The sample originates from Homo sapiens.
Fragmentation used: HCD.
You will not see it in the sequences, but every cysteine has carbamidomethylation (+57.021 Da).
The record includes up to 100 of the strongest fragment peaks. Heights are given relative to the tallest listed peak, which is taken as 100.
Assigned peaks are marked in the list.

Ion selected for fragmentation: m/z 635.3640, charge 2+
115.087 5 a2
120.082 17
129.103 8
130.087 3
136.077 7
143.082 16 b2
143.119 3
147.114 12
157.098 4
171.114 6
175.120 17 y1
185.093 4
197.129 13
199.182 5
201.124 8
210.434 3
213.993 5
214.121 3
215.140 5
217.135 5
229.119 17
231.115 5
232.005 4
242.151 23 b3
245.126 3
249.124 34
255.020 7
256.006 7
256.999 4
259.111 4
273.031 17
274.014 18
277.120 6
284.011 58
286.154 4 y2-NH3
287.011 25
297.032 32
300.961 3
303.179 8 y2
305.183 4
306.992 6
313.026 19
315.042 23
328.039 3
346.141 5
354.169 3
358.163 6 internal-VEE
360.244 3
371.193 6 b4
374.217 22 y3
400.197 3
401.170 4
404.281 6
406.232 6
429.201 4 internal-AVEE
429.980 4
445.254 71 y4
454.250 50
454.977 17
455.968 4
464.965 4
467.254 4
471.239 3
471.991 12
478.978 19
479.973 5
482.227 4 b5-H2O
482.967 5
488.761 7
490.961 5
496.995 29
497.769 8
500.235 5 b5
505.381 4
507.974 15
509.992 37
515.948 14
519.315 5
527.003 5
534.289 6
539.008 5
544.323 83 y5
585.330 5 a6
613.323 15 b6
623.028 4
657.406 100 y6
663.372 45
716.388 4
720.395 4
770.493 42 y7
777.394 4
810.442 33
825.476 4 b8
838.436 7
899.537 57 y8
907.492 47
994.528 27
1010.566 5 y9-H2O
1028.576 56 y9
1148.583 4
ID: AAVEELLVAAQR
Est. probability: 99%
Molecular formula: C55H96N16O18
Precursor mass error: +3.6 ppm
Matched intensity: 38%
Bonds covered: 10 of 11
From protein: Growth arrest and DNA damage-inducible protein GADD45 beta (GADD45B, O75293)
Protein's organism: Homo sapiens
Precursor neutral mass: 1268.713 Da